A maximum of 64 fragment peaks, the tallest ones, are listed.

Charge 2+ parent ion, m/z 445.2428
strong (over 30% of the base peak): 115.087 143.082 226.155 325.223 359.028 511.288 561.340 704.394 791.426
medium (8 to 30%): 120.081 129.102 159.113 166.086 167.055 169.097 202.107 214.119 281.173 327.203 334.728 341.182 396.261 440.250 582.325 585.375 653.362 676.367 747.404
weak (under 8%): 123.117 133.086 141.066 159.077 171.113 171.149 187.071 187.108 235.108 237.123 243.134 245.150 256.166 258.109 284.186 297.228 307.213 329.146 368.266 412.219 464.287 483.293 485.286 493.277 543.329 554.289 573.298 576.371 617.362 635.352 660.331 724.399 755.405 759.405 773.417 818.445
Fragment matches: y1 at 166.086 | y2 at 237.123 | y4 at 464.287 | y5 at 561.340 | y5++ at 281.173 | y6 at 676.367 | y7 at 747.404 | y8 at 818.445 | b2 at 143.082 | b3 at 214.119 | b4 at 329.146 | b6 at 554.289 | b7 at 653.362 | b8 at 724.399 | b7-H2O at 635.352 | a2 at 115.087 | internal AAD at 258.109 | internal PKV at 325.223 | internal DPK at 341.182 | internal PKVA at 396.261 | internal ADPK at 412.219 | internal DPKV at 440.250 | F immonium at 120.081
Sequences that fit: {"AAADPKVAF": "high"}
Modified residues: none | Elemental formula: C41H64N10O12 | Calculated mass: 888.4705 Da | Bond coverage: 8 of 8 | Protein's organism: Homo sapiens | Precursor neutral mass: 888.471 Da | Residues the ladder does not order: none

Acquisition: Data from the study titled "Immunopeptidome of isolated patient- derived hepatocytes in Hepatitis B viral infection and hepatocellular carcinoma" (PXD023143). Taxonomy: Homo sapiens. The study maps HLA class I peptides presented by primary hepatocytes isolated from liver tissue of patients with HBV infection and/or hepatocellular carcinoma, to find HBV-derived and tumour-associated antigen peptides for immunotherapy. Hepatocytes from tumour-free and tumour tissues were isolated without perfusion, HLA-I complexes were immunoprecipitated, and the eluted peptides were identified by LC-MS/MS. Recorded for this sample: extract: HLA-I bound peptides (immunoprecipitation). Which protease was used? None; the peptides were measured undigested. Spectra were acquired by HCD fragmentation; the instrument was Orbitrap Fusion Lumos.